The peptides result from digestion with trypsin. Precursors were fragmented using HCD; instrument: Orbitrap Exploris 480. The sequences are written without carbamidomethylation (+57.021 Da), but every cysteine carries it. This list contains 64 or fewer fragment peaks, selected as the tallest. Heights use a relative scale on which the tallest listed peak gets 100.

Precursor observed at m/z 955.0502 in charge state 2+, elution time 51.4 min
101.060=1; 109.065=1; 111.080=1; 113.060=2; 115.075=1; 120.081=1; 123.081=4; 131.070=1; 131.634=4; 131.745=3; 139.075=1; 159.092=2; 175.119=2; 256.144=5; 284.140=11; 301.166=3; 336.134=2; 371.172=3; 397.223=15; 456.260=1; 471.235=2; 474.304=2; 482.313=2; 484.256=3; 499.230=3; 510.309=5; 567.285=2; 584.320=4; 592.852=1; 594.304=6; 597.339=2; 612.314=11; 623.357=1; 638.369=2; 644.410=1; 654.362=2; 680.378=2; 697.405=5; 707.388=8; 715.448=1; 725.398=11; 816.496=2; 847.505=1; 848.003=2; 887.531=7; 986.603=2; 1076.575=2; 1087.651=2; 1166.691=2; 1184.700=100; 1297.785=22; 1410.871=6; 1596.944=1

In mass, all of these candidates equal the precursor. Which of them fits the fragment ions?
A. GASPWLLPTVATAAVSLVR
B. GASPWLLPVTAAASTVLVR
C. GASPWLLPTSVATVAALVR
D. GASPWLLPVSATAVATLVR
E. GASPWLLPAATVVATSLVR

Option A: GASPWLLPTVATAAVSLVR.

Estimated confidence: near certain
Peak identities:
mz,ion
175.119,y1
474.304,y4
644.410,y6
715.448,y7
816.496,y8
887.531,y9
986.603,y10
1087.651,y11
1184.700,y12
592.852,y12++
1297.785,y13
1410.871,y14
1596.944,y15
847.505,y16++
499.230,b5
612.314,b6
725.398,b7
1166.691,y12-H2O
594.304,b6-H2O
707.388,b7-H2O
471.235,a5
584.320,a6
697.405,a7
256.144,int. PW-CO
284.140,int. PW
371.172,int. SPW
397.223,int. PWL
484.256,int. SPWL
510.309,int. PWLL
159.092,imm. W
848.003,y16++ isotope